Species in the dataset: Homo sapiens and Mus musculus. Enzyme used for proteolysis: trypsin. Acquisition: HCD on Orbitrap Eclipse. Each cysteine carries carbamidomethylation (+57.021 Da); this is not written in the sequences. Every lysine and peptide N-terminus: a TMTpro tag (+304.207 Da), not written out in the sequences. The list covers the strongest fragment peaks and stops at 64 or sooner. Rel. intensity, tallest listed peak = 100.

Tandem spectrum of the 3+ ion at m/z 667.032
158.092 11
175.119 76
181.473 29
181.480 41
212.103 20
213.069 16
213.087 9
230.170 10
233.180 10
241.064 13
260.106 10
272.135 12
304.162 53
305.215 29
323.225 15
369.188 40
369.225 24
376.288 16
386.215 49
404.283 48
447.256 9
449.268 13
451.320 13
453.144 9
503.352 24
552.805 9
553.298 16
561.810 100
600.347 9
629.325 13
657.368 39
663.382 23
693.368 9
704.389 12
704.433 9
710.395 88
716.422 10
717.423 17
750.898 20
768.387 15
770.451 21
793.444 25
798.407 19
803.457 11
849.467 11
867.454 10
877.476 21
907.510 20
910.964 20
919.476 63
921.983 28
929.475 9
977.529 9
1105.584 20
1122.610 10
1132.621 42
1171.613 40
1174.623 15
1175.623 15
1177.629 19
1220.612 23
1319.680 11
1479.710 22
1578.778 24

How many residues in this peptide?
Its length is 14 residues.

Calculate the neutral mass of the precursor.
The value is 1998.074 Da, the product of (m/z − 1.00728) and 3.

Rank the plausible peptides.
VVCVDQQRPNIPNR (very strong, 99%)

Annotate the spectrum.
175.119 is y1, 386.215 is y3, 710.395 is y6, 1122.610 is y9, 561.810 is y9^2, 798.407 is y13^2, 404.283 is b1, 503.352 is b2, 663.382 is b3, 877.476 is b5, 750.898 is b10^2, 158.092 is y1-17, 272.135 is y2-17, 369.188 is y3-17, 693.368 is y6-17, 849.467 is y7-17, 977.529 is y8-17, 1105.584 is y9-17, 553.298 is y9-17^2, 1220.612 is y10-17, 1319.680 is y11-17, 1479.710 is y12-17, 1578.778 is y13-17, 376.288 is a1, 212.103 is internal PN, 260.106 is internal VC, 305.215 is cleaved tag

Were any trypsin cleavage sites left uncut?
The peptide contains none.